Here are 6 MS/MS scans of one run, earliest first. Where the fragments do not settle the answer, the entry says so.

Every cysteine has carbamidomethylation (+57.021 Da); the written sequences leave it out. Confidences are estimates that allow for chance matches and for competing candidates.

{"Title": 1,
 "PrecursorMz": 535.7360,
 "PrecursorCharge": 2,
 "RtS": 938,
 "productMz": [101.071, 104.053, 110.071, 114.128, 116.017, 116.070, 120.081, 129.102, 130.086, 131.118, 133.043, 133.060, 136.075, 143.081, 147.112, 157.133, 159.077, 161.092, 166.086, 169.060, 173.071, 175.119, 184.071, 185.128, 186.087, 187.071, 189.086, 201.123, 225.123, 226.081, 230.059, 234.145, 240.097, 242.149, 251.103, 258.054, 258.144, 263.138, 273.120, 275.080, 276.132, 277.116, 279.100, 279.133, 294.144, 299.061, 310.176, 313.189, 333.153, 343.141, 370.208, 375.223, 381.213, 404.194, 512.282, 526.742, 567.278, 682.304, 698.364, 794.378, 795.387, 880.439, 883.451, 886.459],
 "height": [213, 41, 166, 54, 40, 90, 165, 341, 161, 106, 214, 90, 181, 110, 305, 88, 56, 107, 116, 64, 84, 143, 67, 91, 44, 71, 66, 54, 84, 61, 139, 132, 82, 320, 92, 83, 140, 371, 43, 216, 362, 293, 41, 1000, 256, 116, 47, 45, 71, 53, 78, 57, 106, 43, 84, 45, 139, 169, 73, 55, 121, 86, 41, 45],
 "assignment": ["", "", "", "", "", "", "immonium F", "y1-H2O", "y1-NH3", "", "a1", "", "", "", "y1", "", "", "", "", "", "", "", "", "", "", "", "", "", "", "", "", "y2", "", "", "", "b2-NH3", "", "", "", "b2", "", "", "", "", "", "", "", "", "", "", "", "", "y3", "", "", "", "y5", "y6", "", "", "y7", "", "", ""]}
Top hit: CNIDGEFSK with an M+1 precursor
How sure: high
Modified residues: only the fixed ones
Formula: C44H68N12O17S

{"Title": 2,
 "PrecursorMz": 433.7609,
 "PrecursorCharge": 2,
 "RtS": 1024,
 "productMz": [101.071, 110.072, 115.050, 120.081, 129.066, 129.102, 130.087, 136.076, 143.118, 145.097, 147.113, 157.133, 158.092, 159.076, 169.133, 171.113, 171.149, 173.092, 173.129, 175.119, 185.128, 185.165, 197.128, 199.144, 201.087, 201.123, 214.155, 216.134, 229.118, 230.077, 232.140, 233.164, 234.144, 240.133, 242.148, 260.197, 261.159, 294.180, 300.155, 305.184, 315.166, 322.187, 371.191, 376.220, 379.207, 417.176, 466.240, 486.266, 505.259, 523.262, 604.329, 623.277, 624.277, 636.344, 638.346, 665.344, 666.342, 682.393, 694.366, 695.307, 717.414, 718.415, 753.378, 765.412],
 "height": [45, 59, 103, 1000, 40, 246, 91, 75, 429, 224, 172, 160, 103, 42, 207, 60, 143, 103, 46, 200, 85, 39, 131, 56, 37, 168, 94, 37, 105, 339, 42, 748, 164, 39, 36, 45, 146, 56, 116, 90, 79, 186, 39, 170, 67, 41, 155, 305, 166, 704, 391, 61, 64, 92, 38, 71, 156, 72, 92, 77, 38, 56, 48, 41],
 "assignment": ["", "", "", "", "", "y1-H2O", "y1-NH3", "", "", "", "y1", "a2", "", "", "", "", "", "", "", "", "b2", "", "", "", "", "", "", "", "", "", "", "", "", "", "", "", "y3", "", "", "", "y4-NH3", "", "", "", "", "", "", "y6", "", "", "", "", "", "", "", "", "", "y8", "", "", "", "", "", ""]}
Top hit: ALPVPGAGGK
How sure: low

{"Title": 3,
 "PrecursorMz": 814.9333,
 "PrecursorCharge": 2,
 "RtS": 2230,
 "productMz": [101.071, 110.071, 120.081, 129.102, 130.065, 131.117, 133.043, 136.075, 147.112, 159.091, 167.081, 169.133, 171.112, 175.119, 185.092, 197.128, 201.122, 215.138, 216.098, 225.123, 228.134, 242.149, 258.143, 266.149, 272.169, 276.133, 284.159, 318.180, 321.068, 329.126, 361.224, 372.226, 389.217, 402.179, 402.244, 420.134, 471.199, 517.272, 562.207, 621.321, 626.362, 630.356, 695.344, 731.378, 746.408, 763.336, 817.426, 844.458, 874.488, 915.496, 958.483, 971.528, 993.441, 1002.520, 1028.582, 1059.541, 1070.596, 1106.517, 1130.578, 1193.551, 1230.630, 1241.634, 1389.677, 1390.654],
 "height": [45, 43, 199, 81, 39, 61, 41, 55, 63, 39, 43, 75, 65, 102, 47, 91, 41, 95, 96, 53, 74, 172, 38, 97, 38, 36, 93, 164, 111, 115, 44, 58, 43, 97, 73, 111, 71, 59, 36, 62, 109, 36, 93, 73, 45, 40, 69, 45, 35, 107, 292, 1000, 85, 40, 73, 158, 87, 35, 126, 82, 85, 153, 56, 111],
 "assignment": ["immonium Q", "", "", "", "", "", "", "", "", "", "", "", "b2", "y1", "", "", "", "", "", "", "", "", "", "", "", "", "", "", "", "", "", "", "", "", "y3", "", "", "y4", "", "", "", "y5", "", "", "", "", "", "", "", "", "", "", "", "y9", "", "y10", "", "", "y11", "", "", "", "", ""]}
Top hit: IGLSQAGSVGEIDINR
How sure: high
Modified residues: none
Formula: C68H117N21O25

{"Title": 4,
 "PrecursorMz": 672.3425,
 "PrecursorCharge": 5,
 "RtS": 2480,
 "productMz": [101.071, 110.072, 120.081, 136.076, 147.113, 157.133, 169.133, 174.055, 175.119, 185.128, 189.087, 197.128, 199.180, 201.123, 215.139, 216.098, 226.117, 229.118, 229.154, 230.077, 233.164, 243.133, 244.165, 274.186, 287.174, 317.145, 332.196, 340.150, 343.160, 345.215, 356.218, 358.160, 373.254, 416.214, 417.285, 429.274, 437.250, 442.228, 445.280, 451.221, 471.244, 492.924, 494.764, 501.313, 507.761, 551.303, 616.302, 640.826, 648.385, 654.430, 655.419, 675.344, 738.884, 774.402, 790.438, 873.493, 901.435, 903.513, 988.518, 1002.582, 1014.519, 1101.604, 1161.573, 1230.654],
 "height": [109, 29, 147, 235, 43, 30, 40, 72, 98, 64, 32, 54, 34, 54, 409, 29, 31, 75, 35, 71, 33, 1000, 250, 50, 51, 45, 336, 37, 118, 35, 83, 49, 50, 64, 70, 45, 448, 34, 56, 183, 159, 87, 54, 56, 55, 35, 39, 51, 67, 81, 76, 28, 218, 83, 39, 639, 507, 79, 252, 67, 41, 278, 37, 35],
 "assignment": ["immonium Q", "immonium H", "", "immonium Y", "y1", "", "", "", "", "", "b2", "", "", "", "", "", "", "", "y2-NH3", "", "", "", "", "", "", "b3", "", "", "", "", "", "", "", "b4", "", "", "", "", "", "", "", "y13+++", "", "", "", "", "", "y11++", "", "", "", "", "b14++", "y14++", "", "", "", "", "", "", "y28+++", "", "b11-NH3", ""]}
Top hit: TSQVIIMNHPGQIGNGYAPVLDCHTSHIAVK
How sure: medium

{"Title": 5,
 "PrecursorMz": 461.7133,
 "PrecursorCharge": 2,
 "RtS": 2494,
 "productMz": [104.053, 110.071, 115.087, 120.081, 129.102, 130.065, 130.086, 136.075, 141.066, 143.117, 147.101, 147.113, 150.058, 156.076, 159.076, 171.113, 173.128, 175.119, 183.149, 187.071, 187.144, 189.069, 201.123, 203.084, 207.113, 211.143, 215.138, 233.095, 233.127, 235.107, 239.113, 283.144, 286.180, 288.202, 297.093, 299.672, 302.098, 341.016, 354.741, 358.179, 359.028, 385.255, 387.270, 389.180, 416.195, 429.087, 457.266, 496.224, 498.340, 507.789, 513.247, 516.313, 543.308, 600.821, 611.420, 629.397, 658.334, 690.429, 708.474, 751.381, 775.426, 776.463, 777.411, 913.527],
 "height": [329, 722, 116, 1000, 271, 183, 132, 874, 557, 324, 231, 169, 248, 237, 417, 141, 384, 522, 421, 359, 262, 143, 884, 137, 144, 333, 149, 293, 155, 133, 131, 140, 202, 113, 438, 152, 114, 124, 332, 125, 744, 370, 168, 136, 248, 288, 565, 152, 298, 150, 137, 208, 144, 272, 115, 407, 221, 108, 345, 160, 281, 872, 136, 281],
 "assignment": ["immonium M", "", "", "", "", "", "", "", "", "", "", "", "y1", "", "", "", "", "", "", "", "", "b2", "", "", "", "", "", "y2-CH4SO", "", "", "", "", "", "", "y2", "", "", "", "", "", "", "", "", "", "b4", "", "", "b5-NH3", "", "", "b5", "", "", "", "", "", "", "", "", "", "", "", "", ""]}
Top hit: MGINPIM[+15.9949]M
How sure: medium

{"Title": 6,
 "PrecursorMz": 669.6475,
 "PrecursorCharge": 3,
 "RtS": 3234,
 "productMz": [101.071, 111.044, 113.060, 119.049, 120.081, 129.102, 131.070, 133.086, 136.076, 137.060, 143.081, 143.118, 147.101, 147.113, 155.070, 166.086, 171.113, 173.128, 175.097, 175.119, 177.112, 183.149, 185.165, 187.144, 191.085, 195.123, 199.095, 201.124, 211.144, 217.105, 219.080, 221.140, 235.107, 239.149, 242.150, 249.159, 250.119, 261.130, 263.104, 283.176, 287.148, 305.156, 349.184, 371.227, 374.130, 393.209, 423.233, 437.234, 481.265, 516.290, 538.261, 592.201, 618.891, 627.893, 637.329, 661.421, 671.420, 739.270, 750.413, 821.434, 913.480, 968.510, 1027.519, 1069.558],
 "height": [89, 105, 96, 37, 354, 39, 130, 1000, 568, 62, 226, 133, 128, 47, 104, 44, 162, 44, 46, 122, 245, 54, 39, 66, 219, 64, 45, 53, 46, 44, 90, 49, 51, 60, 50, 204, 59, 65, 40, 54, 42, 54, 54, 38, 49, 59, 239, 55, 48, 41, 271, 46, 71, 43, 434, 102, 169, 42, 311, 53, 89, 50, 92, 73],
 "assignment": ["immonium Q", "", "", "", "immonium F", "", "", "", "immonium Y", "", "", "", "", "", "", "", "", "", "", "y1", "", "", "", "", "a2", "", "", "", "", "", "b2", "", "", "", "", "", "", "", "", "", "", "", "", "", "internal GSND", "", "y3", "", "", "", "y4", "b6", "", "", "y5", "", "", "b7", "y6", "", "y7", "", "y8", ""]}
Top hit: SMGSNDFLQNYLVDFTR
How sure: high
Modified residues: none
Formula: C88H131N23O29S

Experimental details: The sample analysed here came from Arabidopsis thaliana. Sample conditions: material: anthers; time: flower stage 12-15; genotype: wild type; extract: anti-FLAG immunoprecipitation. The digestion used trypsin. Instrument = LTQ; fragmentation = HCD.